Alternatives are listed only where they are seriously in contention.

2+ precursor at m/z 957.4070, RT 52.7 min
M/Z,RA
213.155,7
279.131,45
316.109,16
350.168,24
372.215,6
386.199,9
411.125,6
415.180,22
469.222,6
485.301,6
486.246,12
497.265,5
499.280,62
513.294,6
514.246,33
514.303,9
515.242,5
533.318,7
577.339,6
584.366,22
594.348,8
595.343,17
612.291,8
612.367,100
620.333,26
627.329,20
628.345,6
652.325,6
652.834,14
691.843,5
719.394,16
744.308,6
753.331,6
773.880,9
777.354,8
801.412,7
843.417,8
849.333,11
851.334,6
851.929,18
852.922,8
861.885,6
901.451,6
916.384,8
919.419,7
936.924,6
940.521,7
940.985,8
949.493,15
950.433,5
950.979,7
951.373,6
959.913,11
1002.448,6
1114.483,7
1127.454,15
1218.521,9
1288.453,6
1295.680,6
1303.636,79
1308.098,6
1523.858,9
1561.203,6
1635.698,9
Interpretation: DAEVVLC[Carbamidomethyl]GGTESMSQAPY
Estimated confidence: 0.99
PTMs: carbamidomethylation on C7; Calculated mass: 1912.8183 Da; Mass error: -9.8 ppm; Matched intensity: 23%; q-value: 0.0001; Neutral mass: 1912.799 Da; Order not shown by the fragments: D1-E3, G8-T10, E11-S12, M13-Q15, P17-Y18
Identified fragments: 279.131 -> y2 +PY; 350.168 -> y3 +A; 1127.454 -> y11; 316.109 -> b3 +DAE; 415.180 -> b4 +V; 514.246 -> b5 +V; 627.329 -> b6 +L; 1002.448 -> b10; 1218.521 -> b12 +ES; 1635.698 -> b16

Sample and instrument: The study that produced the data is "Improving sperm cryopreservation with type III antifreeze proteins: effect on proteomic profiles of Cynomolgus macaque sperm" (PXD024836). The proteins had been digested by trypsin. Instrument of acquisition: timsTOF Pro.